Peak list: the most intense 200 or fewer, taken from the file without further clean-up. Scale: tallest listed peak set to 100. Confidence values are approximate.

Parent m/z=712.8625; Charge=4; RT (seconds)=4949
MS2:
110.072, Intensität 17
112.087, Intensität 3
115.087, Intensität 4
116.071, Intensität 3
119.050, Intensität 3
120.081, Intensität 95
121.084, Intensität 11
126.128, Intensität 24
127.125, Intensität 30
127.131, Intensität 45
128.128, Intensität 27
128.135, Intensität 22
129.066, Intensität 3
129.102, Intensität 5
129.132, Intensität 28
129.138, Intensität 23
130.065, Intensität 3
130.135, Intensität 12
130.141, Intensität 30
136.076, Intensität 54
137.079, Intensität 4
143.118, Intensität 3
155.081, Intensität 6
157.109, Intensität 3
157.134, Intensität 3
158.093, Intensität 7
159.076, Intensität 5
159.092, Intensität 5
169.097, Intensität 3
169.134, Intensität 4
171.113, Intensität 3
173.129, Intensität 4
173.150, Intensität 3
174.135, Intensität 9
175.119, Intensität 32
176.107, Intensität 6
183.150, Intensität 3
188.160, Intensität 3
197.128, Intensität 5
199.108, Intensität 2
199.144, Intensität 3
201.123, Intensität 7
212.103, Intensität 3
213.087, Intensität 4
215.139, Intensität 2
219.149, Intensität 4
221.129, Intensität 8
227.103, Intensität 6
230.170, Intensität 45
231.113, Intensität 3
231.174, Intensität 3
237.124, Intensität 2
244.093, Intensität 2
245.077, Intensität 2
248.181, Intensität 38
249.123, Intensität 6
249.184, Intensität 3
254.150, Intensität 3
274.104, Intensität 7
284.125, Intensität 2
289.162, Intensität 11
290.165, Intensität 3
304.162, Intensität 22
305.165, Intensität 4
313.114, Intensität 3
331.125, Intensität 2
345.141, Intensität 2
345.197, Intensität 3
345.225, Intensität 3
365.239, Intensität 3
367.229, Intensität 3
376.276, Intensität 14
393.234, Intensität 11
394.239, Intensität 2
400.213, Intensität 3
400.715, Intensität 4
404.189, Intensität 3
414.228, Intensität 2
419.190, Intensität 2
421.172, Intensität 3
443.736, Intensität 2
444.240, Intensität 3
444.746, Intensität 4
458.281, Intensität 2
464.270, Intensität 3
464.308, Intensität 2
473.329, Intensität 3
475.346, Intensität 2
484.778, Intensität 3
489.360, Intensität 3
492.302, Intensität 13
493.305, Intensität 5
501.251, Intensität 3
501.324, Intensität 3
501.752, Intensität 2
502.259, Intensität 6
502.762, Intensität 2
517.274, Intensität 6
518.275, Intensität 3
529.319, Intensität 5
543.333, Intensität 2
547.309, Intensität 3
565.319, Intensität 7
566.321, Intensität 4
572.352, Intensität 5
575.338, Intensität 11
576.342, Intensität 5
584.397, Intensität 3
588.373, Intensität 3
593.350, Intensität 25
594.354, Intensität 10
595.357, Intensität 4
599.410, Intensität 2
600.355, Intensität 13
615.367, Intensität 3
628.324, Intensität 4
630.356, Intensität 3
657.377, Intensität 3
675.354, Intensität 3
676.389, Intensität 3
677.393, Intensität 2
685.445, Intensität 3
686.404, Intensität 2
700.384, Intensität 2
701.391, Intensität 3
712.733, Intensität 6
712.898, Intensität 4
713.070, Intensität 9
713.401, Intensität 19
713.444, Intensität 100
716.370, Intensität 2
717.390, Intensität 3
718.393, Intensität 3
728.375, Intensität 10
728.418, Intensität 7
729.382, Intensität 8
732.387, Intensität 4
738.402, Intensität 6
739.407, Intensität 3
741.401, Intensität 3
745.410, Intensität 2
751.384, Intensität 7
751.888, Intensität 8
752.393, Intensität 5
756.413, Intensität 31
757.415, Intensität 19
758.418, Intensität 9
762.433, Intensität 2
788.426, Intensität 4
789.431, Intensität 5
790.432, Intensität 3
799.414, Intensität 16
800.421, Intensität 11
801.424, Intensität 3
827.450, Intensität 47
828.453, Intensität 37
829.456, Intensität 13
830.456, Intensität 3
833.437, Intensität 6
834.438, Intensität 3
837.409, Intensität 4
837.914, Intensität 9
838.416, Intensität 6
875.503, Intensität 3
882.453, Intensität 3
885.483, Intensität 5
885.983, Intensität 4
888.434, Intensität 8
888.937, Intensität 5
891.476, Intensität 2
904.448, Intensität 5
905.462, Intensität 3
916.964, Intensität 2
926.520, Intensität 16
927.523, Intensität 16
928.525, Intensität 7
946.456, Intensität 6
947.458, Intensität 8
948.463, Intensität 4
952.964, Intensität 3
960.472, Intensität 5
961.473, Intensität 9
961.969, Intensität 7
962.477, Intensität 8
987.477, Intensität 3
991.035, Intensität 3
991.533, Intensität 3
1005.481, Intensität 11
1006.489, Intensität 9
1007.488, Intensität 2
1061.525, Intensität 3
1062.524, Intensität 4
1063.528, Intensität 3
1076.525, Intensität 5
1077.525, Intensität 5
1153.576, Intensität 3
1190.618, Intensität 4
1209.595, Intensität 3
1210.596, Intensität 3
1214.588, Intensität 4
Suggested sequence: (tmt)-YVTYAVFTGDASILDDRC(cam)LNGLR
Confidence: very likely
Molecular formula: C123[13C]4H199N32[15N]O39S; Theoretical neutral mass: 2847.4428 Da; Measured neutral mass: 2847.421 Da; Order not fixed by the main ion series: G9-D10, S12-D15, L19-N20, G21-L22
Peak annotations:
112.087: imm. R-NH3
120.081: imm. F
121.084: imm. F 13C
126.128: tag reporter
127.125: tag reporter
127.131: tag reporter
128.128: tag reporter
128.135: tag reporter
129.132: tag reporter
129.138: tag reporter
130.135: tag reporter
130.141: tag reporter
136.076: imm. Y
137.079: imm. Y 13C
143.118: internal AV-CO
157.109: y(1)-H2O
158.093: y(1)-NH3
159.076: internal TG
171.113: internal AV
173.129: internal VT-CO
175.119: y(1)
201.123: internal VT
221.129: internal FT-CO
230.170: whole tag
231.113: internal FT-H2O
231.174: whole tag 13C
244.093: internal GDA
249.123: internal FT
274.104: internal TGD
331.125: internal GDAS
345.141: internal TGDA
345.225: y(3)
365.239: a(1)
393.234: b(1)
394.239: b(1) 13C
421.172: internal FTGD
444.746: y(7)(2+)
464.308: a(2)
492.302: b(2)
493.305: b(2) 13C
502.259: y(8)(2+)
502.762: y(8)(2+) 13C
572.352: y(5)
575.338: b(3)-H2O
576.342: b(3)-H2O 13C
593.350: b(3)
594.354: b(3) 13C
595.357: b(3) 13C2
716.370: y(12)(2+)
728.418: a(4)
732.387: y(6)
738.402: b(4)-H2O
739.407: b(4)-H2O 13C
751.888: y(13)(2+)
752.393: y(13)(2+) 13C
756.413: b(4)
757.415: b(4) 13C
758.418: b(4) 13C2
827.450: b(5)
828.453: b(5) 13C
829.456: b(5) 13C2
830.456: b(5) 13C3
837.914: y(15)(2+)
838.416: y(15)(2+) 13C
888.434: y(16)(2+)
888.937: y(16)(2+) 13C
926.520: b(6)
927.523: b(6) 13C
928.525: b(6) 13C2
952.964: y(17)-H2O(2+)
1214.588: y(10)-NH3

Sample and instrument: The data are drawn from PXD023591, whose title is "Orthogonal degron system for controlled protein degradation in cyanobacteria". Derived from Synechococcus elongatus PCC 7942 = FACHB-805. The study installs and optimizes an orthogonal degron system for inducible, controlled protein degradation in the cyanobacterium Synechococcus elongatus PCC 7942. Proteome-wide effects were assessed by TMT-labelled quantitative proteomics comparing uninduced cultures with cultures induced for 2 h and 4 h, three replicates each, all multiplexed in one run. The protein sample was treated with trypsin for digestion.